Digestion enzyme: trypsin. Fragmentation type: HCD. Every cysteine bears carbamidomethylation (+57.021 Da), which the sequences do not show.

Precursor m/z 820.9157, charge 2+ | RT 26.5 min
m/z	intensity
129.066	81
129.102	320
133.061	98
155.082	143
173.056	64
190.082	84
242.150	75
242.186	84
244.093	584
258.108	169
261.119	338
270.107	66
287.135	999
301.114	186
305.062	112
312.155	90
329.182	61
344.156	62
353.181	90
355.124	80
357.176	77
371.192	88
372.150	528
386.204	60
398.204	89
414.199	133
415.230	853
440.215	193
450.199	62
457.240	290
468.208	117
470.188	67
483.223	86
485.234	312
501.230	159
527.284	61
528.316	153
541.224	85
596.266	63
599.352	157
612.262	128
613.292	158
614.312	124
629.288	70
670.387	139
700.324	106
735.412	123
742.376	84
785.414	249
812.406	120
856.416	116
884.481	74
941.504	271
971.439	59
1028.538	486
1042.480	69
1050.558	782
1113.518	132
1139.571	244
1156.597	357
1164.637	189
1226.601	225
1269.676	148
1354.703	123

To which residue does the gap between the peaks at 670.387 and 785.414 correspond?
Spacing 115.027 -> aspartate (D), residue mass 115.027.

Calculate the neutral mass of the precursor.
The neutral mass is 1639.817 Da, from (m/z − 1.00728) × 2.

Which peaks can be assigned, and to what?
129.066	b2
133.061	y1
155.082	PG internal
173.056	y2-NH3
190.082	y2
242.150	QI internal
242.186	IK internal
244.093	b3
258.108	DAA internal
270.107	y3-NH3
287.135	y3
301.114	GDQ internal
329.182	IQS internal
344.156	a4
355.124	b4-NH3
357.176	DQI internal
371.192	DAAI internal
372.150	b4
386.204	IQSG internal
398.204	y4-NH3
414.199	GDQI internal
415.230	y4
457.240	a5
468.208	b5-NH3
485.234	b5
528.316	y5
596.266	b6-NH3
599.352	y6
613.292	b6
670.387	y7
700.324	b7
785.414	y8
812.406	p-NH3^2
856.416	b9
884.481	y9
941.504	y10
971.439	b10
1028.538	y11
1042.480	b11
1113.518	b12
1139.571	y12-NH3
1156.597	y12
1226.601	b13
1269.676	y13
1354.703	b14

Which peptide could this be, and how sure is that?
AGDQIQSGVDAAIKPGN
Estimated probability: 0.99

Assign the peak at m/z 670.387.
The peak at m/z 670.387 is assigned to y7, which represents the last 7 residues (AAIKPGN), charge 1+.

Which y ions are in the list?
y1, y2, y3, y4, y5, y6, y7, y8, y9, y10, y11, y12 and y13.

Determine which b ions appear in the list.
b2, b3, b4, b5, b6, b7, b9, b10, b11, b12, b13 and b14.